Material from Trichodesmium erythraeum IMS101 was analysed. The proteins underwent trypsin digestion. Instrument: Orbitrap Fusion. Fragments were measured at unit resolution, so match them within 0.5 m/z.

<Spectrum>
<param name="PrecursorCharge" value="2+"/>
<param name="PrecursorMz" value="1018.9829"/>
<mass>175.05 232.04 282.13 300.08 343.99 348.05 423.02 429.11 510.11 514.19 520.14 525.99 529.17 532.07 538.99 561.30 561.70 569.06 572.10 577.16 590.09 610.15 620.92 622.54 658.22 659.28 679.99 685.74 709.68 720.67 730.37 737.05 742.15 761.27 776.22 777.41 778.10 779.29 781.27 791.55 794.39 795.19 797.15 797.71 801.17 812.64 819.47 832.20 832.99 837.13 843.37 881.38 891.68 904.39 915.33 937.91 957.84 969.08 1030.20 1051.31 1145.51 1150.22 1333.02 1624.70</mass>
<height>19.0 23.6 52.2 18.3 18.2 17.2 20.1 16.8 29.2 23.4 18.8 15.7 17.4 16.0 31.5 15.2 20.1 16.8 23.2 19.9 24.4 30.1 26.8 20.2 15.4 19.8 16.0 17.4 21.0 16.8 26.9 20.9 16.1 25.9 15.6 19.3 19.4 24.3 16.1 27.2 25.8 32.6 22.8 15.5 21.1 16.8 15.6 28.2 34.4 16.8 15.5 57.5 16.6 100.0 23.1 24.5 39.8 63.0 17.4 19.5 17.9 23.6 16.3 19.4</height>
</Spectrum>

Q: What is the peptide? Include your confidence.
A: VSILPM[+15.9949]DDDIQGQWFEK
Certainty: 95%

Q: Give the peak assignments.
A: b3-18 (282.13), b3 (300.08), y3 (423.02), b5 (510.11), y5 (737.05), y6-18 (776.22), y6 (794.39), y13^2 (812.64), y16^2 (969.08), y9 (1150.22), y13 (1624.70)